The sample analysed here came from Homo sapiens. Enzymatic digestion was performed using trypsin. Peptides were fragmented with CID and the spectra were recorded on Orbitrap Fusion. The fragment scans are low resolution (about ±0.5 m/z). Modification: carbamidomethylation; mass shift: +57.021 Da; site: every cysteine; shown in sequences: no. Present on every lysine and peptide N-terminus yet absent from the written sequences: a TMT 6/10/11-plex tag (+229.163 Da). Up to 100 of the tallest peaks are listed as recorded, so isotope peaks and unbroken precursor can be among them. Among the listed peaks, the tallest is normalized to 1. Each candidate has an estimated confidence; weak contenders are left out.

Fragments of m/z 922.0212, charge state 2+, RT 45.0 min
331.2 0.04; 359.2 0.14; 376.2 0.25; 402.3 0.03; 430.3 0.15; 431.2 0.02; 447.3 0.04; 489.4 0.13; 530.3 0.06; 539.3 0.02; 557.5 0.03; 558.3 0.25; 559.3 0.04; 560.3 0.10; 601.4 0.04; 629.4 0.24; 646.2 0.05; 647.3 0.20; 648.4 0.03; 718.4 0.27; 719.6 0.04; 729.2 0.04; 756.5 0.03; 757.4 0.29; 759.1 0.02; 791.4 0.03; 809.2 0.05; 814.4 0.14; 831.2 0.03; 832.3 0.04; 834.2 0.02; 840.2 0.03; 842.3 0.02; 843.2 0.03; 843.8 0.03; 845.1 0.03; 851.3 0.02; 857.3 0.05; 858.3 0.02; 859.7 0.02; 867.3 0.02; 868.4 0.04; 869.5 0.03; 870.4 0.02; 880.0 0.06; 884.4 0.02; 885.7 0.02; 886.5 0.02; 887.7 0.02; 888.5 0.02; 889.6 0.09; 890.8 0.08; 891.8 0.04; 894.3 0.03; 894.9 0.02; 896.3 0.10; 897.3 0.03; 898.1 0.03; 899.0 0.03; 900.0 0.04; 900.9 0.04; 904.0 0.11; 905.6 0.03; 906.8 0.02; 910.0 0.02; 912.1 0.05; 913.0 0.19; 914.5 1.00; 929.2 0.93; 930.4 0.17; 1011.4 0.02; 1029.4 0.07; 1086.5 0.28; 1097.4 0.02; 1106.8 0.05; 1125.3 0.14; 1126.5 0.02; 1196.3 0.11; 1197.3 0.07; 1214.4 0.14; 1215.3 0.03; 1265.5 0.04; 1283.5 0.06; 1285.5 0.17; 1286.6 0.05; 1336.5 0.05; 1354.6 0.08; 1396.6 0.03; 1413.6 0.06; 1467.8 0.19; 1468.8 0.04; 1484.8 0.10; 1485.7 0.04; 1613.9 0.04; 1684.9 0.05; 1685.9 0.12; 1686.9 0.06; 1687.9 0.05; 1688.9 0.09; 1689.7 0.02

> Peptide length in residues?
Its length is 14 residues.

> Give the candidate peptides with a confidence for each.
EAQAQGDPVASAIK (99%)

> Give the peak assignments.
914.5,y7
929.2,b7
757.4,b5
1086.5,y9
718.4,y5
558.3,b3
376.2,y1
629.4,b4
647.3,y4
1467.8,b13
913.0,precursor-H2O(2+)
1285.5,y11
430.3,b2
814.4,b6
359.2,b1
1125.3,b9
1214.4,y10
489.4,y2
560.3,y3
1484.8,y13
1354.6,b12
1029.4,y8
1413.6,y12
530.3,a3
1283.5,b11
1336.5,b12-H2O
1286.6,y11 isotope
729.2,a5
601.4,a4
1265.5,b11-H2O
559.3,b3 isotope
1468.8,b13 isotope
331.2,a1
1485.7,y13 isotope
402.3,a2
1396.6,y12-NH3
1215.3,y10 isotope
648.4,y4 isotope
1126.5,b9 isotope
431.2,b2 isotope

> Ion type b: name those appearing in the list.
b1, b2, b3, b4, b5, b6, b7, b9, b11, b12 and b13.